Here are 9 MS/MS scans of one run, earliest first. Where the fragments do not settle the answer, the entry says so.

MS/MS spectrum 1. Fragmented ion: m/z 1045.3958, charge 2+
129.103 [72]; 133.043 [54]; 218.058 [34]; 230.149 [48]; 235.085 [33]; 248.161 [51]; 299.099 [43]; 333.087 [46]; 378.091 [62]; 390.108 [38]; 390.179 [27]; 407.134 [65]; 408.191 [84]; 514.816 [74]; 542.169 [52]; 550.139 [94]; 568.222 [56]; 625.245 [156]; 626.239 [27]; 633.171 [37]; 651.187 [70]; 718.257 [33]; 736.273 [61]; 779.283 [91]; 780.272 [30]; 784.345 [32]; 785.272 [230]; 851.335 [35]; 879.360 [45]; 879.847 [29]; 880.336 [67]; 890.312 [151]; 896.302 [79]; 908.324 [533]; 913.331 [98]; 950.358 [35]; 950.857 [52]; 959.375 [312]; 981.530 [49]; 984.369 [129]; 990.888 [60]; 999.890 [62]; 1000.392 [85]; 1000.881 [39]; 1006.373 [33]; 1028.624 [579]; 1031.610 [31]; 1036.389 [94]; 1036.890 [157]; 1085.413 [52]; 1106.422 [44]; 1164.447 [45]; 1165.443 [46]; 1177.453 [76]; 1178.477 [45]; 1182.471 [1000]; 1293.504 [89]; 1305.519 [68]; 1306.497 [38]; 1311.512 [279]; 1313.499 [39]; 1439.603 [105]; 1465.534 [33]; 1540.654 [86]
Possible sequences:
- GDC(cam)GC(cam)TKEPTAQC(cam)GC(cam)C(cam)TK (confidence 99%)
Elemental formula: C77H128N26O32S5; Calculated monoisotopic mass: 2088.7792 Da
Peak identities: 248.161 is y2, 408.191 is y3, 568.222 is y4, 625.245 is y5, 785.272 is y6, 913.331 is y7, 984.369 is y8, 1085.413 is y9, 1182.471 is y10, 1311.512 is y11, 1439.603 is y12, 1540.654 is y13, 879.360 is y15++, 959.375 is y16++, 333.087 is b3, 390.108 is b4, 550.139 is b5, 651.187 is b6, 779.283 is b7, 908.324 is b8, 1106.422 is b10, 1177.453 is b11, 1305.519 is b12, 129.103 is y1-H2O, 230.149 is y2-H2O, 390.179 is y3-H2O, 896.302 is y7-NH3, 1165.443 is y10-NH3, 1293.504 is y11-H2O, 950.358 is y16-H2O++, 950.857 is y16-NH3++, 633.171 is b6-H2O, 890.312 is b8-H2O, 1036.389 is precursor-H2O++, 1036.890 is precursor-NH3++, 218.058 is C(cam)G internal, 378.091 is C(cam)GC(cam) internal, 133.043 is C(cam) immonium

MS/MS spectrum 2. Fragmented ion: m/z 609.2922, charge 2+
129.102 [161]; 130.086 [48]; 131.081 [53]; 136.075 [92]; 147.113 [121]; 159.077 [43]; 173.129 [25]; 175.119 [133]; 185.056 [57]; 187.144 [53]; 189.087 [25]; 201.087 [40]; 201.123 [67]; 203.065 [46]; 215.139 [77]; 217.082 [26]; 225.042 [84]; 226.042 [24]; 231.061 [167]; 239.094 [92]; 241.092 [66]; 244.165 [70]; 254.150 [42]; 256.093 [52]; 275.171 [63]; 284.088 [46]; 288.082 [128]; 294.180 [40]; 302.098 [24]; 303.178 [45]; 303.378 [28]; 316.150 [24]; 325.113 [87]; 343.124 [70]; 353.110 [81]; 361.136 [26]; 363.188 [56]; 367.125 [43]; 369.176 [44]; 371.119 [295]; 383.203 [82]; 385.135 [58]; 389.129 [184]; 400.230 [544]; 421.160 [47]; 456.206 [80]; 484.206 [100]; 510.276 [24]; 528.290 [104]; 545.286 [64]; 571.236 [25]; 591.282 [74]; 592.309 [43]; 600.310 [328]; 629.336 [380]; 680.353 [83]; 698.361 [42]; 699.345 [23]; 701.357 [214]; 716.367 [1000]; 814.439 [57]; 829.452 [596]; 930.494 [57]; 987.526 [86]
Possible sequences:
- DDGTLSTQPGAR (confidence 99%)
Elemental formula: C48H80N16O21; Calculated monoisotopic mass: 1216.5684 Da
Peak identities: 175.119 is y1, 303.178 is y3, 400.230 is y4, 528.290 is y5, 629.336 is y6, 716.367 is y7, 829.452 is y8, 930.494 is y9, 987.526 is y10, 231.061 is b2, 288.082 is b3, 389.129 is b4, 383.203 is y4-NH3, 698.361 is y7-H2O, 699.345 is y7-NH3, 371.119 is b4-H2O, 484.206 is b5-H2O, 571.236 is b6-H2O, 203.065 is a2, 361.136 is a4, 131.081 is GT-CO internal, 159.077 is GT internal, 173.129 is LS-CO internal, 187.144 is TL-CO internal, 189.087 is ST internal, 201.123 is LS internal, 215.139 is TL internal

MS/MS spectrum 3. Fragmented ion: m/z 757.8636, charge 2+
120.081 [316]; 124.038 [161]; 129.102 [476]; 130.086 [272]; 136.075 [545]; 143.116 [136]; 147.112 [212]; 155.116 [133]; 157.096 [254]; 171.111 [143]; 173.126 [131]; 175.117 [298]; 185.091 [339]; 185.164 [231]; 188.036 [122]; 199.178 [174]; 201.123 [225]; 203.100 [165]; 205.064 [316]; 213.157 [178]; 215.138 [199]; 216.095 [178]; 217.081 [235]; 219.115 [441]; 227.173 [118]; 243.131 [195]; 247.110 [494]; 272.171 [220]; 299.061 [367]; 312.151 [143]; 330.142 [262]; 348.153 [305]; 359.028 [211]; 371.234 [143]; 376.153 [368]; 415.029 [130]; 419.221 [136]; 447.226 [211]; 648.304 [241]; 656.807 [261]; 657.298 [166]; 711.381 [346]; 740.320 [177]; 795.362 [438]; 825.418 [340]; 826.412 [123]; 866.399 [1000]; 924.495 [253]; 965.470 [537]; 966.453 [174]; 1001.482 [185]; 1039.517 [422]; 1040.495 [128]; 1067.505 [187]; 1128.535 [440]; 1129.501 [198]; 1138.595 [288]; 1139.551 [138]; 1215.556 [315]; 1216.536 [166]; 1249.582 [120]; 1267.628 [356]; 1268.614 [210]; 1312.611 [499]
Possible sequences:
- M(ox)VEVDVNPQDVPR isolated at M+1 (confidence 80%)
Peak identities: 175.117 is y1, 272.171 is y2, 371.234 is y3, 711.381 is y6, 825.418 is y7, 924.495 is y8, 1039.517 is y9, 1138.595 is y10, 1267.628 is y11, 247.110 is b2, 376.153 is b3, 219.115 is a2, 348.153 is a3

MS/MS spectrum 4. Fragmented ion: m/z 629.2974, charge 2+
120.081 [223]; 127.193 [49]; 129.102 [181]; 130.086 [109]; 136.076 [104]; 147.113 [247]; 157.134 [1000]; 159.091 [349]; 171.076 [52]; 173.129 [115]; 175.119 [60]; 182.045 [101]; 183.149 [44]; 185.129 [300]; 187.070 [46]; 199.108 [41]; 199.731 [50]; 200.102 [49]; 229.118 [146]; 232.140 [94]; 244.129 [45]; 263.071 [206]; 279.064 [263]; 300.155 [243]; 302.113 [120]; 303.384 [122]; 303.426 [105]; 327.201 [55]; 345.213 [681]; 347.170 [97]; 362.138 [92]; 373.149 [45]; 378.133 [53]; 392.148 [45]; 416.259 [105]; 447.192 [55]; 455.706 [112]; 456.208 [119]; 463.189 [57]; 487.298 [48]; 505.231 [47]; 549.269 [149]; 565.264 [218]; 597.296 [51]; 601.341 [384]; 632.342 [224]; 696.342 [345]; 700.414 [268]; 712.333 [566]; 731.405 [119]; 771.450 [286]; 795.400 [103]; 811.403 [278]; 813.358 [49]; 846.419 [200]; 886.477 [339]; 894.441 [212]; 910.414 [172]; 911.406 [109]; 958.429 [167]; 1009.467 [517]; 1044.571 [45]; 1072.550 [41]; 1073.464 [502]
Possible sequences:
- ALDM(ox)VFGM(diox)PTK (confidence 90%)
Elemental formula: C54H88N12O18S2; Calculated monoisotopic mass: 1256.5781 Da
Peak identities: 147.113 is y1, 345.213 is y3, 565.264 is y5, 712.333 is y6, 811.403 is y7, 958.429 is y8, 1073.464 is y9, 185.129 is b2, 300.155 is b3, 447.192 is b4, 129.102 is y1-H2O, 130.086 is y1-NH3, 327.201 is y3-H2O, 894.441 is y8-CH4SO, 1009.467 is y9-CH4SO, 157.134 is a2, 597.296 is precursor-CH4SO++, 199.108 is PT internal, 229.118 is LD internal, 263.071 is DM(ox) internal, 362.138 is DM(ox)V internal, 120.081 is F immonium

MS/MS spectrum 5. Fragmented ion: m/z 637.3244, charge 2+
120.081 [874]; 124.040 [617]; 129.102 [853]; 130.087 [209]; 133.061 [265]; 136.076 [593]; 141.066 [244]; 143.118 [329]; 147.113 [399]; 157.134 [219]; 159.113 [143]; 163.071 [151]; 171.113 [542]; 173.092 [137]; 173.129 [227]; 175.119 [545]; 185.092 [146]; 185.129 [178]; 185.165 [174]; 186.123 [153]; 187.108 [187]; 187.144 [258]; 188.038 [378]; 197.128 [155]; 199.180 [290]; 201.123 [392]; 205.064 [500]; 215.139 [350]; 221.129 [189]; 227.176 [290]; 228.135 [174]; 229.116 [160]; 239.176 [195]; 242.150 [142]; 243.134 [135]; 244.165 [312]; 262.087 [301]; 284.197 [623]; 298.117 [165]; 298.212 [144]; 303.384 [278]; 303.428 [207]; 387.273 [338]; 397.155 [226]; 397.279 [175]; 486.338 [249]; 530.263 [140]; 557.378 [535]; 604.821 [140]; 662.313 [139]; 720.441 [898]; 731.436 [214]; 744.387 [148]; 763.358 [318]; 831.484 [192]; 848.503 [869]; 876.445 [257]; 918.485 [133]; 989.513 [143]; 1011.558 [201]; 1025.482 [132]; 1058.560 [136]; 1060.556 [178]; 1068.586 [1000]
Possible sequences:
- GM(ox)GYQYAVLVR isolated at M+1 (confidence 99%)
Elemental formula: C57H89N15O16S; Calculated monoisotopic mass: 1271.6332 Da
Peak identities: 175.119 is y1, 387.273 is y3, 486.338 is y4, 557.378 is y5, 720.441 is y6, 848.503 is y7, 1011.558 is y8, 1068.586 is y9, 205.064 is b2, 262.087 is b3, 831.484 is y7-NH3, 141.066 is b2-CH4SO, 284.197 is AVL internal, 136.076 is Y immonium

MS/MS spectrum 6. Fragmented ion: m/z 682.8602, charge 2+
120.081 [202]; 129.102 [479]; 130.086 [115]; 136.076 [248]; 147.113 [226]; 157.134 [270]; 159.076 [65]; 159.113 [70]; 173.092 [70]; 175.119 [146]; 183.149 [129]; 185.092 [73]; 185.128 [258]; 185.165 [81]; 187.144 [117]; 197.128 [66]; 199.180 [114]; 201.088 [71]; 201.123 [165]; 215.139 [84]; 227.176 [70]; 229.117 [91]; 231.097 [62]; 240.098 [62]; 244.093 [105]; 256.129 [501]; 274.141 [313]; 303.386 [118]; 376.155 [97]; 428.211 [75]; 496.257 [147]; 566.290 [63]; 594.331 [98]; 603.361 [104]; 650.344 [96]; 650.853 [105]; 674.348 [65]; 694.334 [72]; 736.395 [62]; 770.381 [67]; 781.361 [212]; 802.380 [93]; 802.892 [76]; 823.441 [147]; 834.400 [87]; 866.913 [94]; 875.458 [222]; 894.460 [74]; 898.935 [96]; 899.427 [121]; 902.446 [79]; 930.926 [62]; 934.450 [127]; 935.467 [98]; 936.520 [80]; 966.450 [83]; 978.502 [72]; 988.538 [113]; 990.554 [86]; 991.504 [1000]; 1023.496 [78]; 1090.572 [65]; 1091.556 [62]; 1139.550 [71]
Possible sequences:
- SSVVPISYC(cam)VPR isolated at M+1 (confidence 99%)
Elemental formula: C60H98N16O18S; Calculated monoisotopic mass: 1362.6966 Da
Peak identities: 175.119 is y1, 694.334 is y5, 781.361 is y6, 894.460 is y7, 991.504 is y8, 496.257 is y8++, 1090.572 is y9, 274.141 is b3, 256.129 is b3-H2O, 136.076 is Y immonium

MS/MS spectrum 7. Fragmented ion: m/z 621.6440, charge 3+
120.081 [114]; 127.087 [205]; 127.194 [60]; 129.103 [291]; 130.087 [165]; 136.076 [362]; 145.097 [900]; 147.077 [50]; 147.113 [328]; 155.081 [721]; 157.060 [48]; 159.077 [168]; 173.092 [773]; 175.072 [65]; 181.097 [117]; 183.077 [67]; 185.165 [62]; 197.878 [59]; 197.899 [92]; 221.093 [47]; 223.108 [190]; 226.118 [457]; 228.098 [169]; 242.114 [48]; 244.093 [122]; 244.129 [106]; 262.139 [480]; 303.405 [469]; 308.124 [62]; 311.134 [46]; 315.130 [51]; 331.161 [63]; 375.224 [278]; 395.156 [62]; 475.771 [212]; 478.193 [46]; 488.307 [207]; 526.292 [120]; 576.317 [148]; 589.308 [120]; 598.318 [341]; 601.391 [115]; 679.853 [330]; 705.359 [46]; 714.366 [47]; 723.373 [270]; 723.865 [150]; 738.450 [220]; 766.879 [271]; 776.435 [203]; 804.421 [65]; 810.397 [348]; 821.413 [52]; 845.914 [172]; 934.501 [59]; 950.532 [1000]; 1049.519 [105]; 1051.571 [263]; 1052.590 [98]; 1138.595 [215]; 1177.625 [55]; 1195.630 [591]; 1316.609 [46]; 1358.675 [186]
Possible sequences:
- ATASSSYGSTPDHLIIDK (confidence 75%)
Peak identities: 147.113 is y1, 262.139 is y2, 375.224 is y3, 488.307 is y4, 601.391 is y5, 738.450 is y6, 950.532 is y8, 475.771 is y8++, 1051.571 is y9, 526.292 is y9++, 1195.630 is y11, 598.318 is y11++, 679.853 is y12++, 723.373 is y13++, 766.879 is y14++, 810.397 is y15++, 845.914 is y16++, 173.092 is b2, 244.129 is b3, 331.161 is b4, 129.103 is y1-H2O, 130.087 is y1-NH3, 1177.625 is y11-H2O, 589.308 is y11-H2O++, 714.366 is y13-H2O++, 155.081 is b2-H2O, 226.118 is b3-H2O, 145.097 is a2, 147.077 is SS-CO internal, 157.060 is SS-H2O internal, 159.077 is AS internal, 175.072 is SS internal, 221.093 is YG internal, 308.124 is SYG internal, 395.156 is SSYG internal, 576.317 is PDHLI internal, 136.076 is Y immonium

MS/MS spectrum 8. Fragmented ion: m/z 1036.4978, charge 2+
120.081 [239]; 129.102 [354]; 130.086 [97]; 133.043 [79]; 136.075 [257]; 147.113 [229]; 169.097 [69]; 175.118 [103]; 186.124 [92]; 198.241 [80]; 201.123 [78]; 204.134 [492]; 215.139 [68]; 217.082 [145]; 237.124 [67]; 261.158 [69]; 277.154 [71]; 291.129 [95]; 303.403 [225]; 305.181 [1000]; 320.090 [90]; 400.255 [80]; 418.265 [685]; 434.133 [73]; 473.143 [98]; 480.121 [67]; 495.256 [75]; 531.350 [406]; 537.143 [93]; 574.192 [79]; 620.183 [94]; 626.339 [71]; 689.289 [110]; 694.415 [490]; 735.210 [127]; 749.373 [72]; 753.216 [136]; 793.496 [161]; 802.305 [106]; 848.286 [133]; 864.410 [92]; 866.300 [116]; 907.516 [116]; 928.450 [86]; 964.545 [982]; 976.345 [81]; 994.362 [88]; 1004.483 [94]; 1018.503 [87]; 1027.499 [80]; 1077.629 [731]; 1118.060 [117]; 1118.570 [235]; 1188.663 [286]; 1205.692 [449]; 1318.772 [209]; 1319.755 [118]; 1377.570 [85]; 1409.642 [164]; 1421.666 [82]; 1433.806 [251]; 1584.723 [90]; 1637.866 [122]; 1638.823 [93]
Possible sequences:
- TDGC(cam)GM(ox)DLQLGNVYLLTGK isolated at M+1 (confidence 99%)
Elemental formula: C87H143N23O31S2; Calculated monoisotopic mass: 2069.9762 Da
Peak identities: 147.113 is y1, 204.134 is y2, 305.181 is y3, 418.265 is y4, 531.350 is y5, 694.415 is y6, 907.516 is y8, 964.545 is y9, 1077.629 is y10, 1205.692 is y11, 1318.772 is y12, 1433.806 is y13, 1637.866 is y15, 217.082 is b2, 434.133 is b4, 753.216 is b7, 866.300 is b8, 994.362 is b9, 1377.570 is b13, 129.102 is y1-H2O, 130.086 is y1-NH3, 186.124 is y2-H2O, 400.255 is y4-H2O, 1188.663 is y11-NH3, 473.143 is b5-H2O, 574.192 is b6-CH4SO, 620.183 is b6-H2O, 735.210 is b7-H2O, 802.305 is b8-CH4SO, 848.286 is b8-H2O, 976.345 is b9-H2O, 215.139 is LT internal, 277.154 is YL internal, 320.090 is GM(ox)D internal, 480.121 is C(cam)GM(ox)D internal, 133.043 is C(cam) immonium, 136.075 is Y immonium

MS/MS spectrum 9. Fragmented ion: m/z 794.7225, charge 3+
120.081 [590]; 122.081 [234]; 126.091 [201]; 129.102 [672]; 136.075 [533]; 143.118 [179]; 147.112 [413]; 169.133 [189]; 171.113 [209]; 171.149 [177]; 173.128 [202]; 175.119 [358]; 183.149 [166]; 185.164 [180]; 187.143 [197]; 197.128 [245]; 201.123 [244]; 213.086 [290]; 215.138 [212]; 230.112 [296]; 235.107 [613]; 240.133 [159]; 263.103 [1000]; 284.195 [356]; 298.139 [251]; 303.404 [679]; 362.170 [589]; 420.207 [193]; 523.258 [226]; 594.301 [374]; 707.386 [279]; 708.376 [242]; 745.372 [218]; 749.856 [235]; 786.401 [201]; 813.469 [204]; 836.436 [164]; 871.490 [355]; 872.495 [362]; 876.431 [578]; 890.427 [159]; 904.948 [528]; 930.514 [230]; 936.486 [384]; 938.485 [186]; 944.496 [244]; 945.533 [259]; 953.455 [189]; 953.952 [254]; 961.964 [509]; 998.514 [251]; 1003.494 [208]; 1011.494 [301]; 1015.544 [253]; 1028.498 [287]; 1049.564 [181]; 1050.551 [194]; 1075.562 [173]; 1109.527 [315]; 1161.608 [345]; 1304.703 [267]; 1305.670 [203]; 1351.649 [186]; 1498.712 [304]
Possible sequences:
- IC(cam)SQVDDVDEGLLTQLAYNAR isolated at M+2 (confidence 90%)
Elemental formula: C100H162N28O37S; Calculated monoisotopic mass: 2379.1376 Da
Peak identities: 175.119 is y1, 523.258 is y4, 594.301 is y5, 707.386 is y6, 936.486 is y8, 1049.564 is y9, 136.075 is Y immonium

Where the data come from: The digestion used trypsin. Fragmentation = HCD.